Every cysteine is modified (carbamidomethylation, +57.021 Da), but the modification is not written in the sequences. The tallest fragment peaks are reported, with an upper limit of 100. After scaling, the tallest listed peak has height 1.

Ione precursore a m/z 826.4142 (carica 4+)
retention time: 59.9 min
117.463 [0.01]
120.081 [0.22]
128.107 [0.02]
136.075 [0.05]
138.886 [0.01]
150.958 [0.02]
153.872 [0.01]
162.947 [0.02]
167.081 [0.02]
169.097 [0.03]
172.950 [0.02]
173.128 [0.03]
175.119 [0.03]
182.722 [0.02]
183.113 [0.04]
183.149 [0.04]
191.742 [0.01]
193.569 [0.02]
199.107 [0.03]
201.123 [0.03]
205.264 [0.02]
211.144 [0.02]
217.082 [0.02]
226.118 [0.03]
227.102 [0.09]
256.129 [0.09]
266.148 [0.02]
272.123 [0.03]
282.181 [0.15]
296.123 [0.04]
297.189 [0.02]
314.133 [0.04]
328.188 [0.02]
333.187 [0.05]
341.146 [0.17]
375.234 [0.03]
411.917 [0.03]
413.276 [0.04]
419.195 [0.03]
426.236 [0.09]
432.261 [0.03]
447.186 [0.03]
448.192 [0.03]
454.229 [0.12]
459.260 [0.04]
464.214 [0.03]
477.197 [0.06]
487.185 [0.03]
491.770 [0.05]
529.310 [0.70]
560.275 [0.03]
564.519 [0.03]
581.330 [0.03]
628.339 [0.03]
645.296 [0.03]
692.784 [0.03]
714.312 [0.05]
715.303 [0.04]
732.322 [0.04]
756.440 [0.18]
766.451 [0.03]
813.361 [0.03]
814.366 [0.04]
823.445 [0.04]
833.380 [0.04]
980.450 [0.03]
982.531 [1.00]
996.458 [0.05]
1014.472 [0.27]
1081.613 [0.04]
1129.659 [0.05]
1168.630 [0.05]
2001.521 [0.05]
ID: VTVLDANDN[+0.9840]APLFTPSEYSVSVPENIPVGTR
How sure: 0.55
Also possible: VTVLDAN[+0.9840]DNAPLFTPSEYSVSVPENIPVGTR, 0.35
Protein match: Protocadherin gamma-A5 (PCDHGA5, Q9Y5G8)
Location: 230-260
Measured neutral mass: 3301.628 Da
Marked peaks (best match): Imm-F at 120.081 | Imm-Y at 136.075 | AP internal at 169.097 | a2 at 173.128 | y1 at 175.119 | b2-H2O at 183.113 | PL-CO internal at 183.149 | TP internal at 199.107 | b2 at 201.123 | PL internal at 211.144 | SE internal at 217.082 | PE internal at 227.102 | b3-H2O at 282.181 | PSE-H2O internal at 296.123 | PSE internal at 314.133 | VLD internal at 328.188 | y3 at 333.187 | PEN internal at 341.146 | b4 at 413.276 | y4 at 432.261 | PENI internal at 454.229 | PLFT internal at 459.260 | PSEY internal at 477.197 | y9²⁺ at 491.770 | y5 at 529.310 | b6-H2O at 581.330 | y7 at 756.440 | y9 at 982.531 | b10-H2O at 996.458 | b10 at 1014.472 | y11 at 1168.630

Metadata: Species sampled: Homo sapiens. Digestion enzyme: trypsin. Fragmentation = HCD.